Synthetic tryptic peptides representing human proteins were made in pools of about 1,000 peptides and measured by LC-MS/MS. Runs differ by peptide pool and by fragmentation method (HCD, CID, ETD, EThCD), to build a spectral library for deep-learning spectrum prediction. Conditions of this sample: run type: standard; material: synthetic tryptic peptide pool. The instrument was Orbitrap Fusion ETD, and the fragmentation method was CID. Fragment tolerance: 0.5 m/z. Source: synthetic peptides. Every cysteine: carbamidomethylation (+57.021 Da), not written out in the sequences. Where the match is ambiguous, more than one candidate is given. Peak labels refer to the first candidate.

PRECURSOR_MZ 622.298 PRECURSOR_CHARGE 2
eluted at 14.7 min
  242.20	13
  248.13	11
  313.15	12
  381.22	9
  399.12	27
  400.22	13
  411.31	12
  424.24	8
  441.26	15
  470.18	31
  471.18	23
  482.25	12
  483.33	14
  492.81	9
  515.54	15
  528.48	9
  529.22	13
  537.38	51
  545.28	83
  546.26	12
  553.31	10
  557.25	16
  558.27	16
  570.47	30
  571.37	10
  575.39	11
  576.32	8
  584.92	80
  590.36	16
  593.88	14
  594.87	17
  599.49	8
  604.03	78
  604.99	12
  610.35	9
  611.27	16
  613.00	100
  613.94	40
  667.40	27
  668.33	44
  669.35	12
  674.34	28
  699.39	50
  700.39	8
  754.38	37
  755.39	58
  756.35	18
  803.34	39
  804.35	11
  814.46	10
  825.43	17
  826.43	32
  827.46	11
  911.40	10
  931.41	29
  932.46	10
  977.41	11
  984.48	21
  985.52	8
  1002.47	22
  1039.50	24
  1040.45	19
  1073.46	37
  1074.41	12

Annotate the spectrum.
- y5, 545.28
- y6 +E, 674.34
- y7 +E, 803.34
- y8 +Q, 931.41
- y9 +A, 1002.47
- y10 +A, 1073.46
- y10^2, 537.38
- b3 +AVA, 242.20
- b4 +A, 313.15
- b5 +Q, 441.26
- b7 +EE, 699.39
- b9 +PD, 911.40
- b10 +K, 1039.50
- b11^2 +E, 584.92
- y9-H2O, 984.48
- b5-NH3, 424.24
- b6-NH3, 553.31
- p-H2O^2, 613.00
- y5 isotope, 546.26
- b7 isotope, 700.39
- y7 isotope, 804.35
- y8 isotope, 932.46
- y9-H2O isotope, 985.52
- b10 isotope, 1040.45
- y10 isotope, 1074.41

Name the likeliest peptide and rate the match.
1. AVAAQEEPDKEG, 99%